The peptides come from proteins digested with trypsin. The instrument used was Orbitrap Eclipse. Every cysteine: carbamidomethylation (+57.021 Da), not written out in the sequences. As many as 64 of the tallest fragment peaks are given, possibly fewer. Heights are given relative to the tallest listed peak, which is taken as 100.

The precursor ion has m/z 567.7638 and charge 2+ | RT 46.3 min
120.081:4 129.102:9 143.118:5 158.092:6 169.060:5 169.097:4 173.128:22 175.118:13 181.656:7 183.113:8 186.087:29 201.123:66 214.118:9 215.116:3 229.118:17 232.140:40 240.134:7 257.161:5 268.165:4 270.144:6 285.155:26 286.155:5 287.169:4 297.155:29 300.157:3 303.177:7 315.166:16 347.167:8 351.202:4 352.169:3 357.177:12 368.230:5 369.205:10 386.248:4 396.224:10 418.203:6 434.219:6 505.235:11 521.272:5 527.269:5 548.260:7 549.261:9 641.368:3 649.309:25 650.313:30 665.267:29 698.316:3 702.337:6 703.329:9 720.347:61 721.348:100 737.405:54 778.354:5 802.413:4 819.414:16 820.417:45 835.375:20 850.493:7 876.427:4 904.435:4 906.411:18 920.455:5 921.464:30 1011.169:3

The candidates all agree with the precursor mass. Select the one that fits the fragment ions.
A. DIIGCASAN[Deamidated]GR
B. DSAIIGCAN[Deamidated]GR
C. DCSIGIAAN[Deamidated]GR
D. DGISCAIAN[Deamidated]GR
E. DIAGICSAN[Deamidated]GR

E fits best. Matching the b and y ions to the spectrum gives 7 for A, 4 for B, 4 for C, 4 for D and 12 for E.

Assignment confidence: 0.99
Fragment assignments: 201.123 a2; 232.140 y2; 665.267 y6; 835.375 y8; 906.411 y9; 229.118 b2; 175.118 y1; 357.177 b4; 505.235 y5; 347.167 y3; 158.092 y1-NH3; 418.203 y4; 778.354 y7; 300.157 b3; 215.116 y2-NH3